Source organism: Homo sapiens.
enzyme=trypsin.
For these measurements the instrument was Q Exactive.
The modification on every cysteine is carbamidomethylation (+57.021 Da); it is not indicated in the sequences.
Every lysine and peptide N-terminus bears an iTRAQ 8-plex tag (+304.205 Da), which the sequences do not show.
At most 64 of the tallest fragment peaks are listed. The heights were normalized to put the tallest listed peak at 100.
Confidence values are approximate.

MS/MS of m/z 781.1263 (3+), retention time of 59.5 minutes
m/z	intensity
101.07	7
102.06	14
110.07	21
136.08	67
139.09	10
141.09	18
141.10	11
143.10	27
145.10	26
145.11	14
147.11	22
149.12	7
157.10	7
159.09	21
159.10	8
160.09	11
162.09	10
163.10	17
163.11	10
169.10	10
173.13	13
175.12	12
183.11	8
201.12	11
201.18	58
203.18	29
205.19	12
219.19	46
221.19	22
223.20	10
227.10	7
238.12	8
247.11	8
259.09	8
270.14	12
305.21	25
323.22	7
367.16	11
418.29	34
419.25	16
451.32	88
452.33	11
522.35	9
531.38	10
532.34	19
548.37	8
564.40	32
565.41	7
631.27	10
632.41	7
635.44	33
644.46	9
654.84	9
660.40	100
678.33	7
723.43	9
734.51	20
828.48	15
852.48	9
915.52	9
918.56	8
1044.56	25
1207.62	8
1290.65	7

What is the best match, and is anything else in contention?
NLQPASEYTVSLVAIK
Certainty: 0.99
Alternative assignments: none

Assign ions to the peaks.
immonium Q 101.07; immonium E 102.06; immonium Y 136.08; intact tag 305.21; b_1 419.25; y_1 451.32; b_2 532.34; y_2 564.40; a_3 632.41; y_3 635.44; b_3 660.40; y_4 734.51; b_5 828.48; b_6 915.52; b_7 1044.56; b_8 1207.62; b_9-H2O 1290.65

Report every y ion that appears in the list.
y1, y2, y3 and y4.